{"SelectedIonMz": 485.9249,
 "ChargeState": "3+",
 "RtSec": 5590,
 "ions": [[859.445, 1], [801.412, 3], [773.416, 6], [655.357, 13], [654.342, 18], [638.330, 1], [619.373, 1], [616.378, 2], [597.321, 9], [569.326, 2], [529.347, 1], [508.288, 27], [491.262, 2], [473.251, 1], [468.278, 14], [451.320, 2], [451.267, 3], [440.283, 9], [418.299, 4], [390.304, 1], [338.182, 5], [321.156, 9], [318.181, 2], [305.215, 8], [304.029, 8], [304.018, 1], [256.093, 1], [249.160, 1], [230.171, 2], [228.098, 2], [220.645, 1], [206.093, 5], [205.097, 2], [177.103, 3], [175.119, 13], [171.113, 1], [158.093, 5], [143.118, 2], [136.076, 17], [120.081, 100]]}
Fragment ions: 120.081 is imm(F), 136.076 is imm(Y), 143.118 is int GL-CO, 158.093 is y1-NH3, 171.113 is int GL, 175.119 is y1, 177.103 is int GF-CO, 205.097 is int GF, 305.215 is cleaved tag, 318.181 is int FGL, 321.156 is y2-NH3, 338.182 is y2, 440.283 is a1, 451.267 is y3, 468.278 is b1, 491.262 is y4-NH3, 508.288 is y4, 569.326 is a2, 597.321 is b2, 638.330 is y5-NH3, 654.342 is b3, 655.357 is y5, 773.416 is a4, 801.412 is b4, 859.445 is y7
Peptide call: [TMTpro]-YEGFFGLYR (secure, 99%)
Molecular formula: C65[13C]7H99N13[15N]2O17; Share of listed intensity explained: 88%; Bonds covered: 8 of 8; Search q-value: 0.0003; Stretches of unproven order: none

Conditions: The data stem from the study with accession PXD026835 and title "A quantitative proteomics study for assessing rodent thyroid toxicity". Taxon: Rattus norvegicus. Tissue lysed in RIPA buffer with inhibitors; SP3 digestion with trypsin; TMTpro 16-plex labelling; two fractions; nano-LC (UltiMate 3000, NanoMate ESI) on Q Exactive HF, top-15 data-dependent acquisition. Sample conditions: strain: Wistar (RjHan:WI), male; material: liver; fraction: 1. The peptides result from digestion with trypsin. Spectra were recorded on Q Exactive HF using HCD fragmentation.